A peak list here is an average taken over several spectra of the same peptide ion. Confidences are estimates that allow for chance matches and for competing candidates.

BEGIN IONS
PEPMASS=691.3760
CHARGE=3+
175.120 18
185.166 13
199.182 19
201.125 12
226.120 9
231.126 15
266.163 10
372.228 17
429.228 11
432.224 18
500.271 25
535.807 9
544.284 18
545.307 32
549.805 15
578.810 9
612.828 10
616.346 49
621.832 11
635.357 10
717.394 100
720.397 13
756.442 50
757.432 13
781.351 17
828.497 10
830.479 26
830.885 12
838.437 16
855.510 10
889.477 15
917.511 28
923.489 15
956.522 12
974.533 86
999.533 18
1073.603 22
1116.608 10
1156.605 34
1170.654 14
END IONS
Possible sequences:
1. KHYKEALEVGSLTAIQER: 0.99
Mods: none
Elemental formula: C91H150N26O29
Calculated monoisotopic mass: 2071.1062 Da
Share of listed intensity explained: 59%
Residues whose order the peaks leave open: K1-H2, K4-E8, Q16-E17
Peak identities: 175.120 [y1] | 432.224 [y3] | 545.307 [y4] | 616.346 [y5] | 717.394 [y6] | 830.479 [y7] | 917.511 [y8] | 974.533 [y9] | 1073.603 [y10] | 266.163 [b2] | 429.228 [b3] | 999.533 [b8] | 500.271 [b8^2+] | 549.805 [b9^2+] | 621.832 [b11^2+] | 956.522 [y9-18] | 612.828 [b11-18^2+] | 201.125 [internal-SL]

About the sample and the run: The sample was obtained from Escherichia coli. Tandem mass spectra were obtained by HCD.